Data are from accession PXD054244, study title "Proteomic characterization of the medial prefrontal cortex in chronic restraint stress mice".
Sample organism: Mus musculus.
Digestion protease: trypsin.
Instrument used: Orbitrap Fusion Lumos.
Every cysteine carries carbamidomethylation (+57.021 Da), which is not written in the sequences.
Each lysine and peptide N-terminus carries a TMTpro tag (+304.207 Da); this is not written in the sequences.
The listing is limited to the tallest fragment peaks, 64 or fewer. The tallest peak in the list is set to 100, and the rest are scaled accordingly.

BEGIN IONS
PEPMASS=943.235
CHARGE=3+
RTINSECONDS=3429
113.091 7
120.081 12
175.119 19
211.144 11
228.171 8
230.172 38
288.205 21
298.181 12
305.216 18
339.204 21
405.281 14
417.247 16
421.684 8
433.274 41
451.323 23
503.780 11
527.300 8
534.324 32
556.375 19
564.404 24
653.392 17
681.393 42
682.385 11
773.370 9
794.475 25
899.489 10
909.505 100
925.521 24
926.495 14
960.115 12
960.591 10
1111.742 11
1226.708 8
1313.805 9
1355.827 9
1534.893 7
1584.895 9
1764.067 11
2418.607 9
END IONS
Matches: {"QTFIDPLQLLQDKDLK": "99%"}
Modifications: only the fixed ones
Molecular formula: C111[13C]21H218N24[15N]6O36
Theoretical neutral mass: 2826.6677 Da
Matched intensity: 59%
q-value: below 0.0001
Organism: Mus musculus
Ion assignments: 909.505 (b5), 681.393 (b3), 433.274 (b1), 534.324 (b2), 794.475 (b4), 564.404 (y2), 451.323 (y1), 339.204 (int PLQ), 556.375 (y4²⁺), 305.216 (tag ion), 653.392 (a3), 405.281 (a1), 120.081 (F immonium), 1111.742 (y4), 211.144 (int PL), 1584.895 (b11-NH3)